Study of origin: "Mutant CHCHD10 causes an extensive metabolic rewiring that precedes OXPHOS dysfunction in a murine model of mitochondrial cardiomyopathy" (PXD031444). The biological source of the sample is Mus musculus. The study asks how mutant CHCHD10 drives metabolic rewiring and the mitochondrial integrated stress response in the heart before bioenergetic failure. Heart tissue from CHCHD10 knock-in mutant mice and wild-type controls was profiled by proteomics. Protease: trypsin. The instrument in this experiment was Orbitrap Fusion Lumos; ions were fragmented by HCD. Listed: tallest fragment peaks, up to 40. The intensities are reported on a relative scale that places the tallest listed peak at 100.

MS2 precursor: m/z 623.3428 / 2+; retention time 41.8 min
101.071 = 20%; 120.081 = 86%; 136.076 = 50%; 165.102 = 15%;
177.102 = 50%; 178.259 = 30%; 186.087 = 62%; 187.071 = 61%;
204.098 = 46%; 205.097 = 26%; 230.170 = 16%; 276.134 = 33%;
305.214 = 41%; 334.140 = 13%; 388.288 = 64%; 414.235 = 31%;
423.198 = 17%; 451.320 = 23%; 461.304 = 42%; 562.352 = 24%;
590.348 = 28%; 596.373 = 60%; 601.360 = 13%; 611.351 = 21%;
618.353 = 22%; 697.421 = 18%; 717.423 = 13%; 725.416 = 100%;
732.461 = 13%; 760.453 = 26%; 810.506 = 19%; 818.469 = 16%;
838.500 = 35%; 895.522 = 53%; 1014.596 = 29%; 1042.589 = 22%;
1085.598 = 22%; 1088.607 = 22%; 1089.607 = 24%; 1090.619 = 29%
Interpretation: YK[+304.2071]ELGFQG (99%)
Monoisotopic mass: 1244.6726 Da
Matched intensity: 65%
Bonds covered: 5 of 7
Neutral mass: 1244.671 Da
Stretches of unproven order: Y1-K2, Q7-G8
Fragment ions:
204.098	y2
596.373	b2
725.416	b3
838.500	b4
895.522	b5
1042.589	b6
186.087	y2-18
187.071	y2-17
334.140	y3-17
697.421	a3
810.506	a4
1014.596	a6
177.102	internal-GF-28
205.097	internal-GF
276.134	internal-FQ
562.352	internal-K[+304.2071]E
732.461	internal-K[+304.2071]ELG
101.071	imm Q
120.081	imm F
136.076	imm Y
305.214	tag ion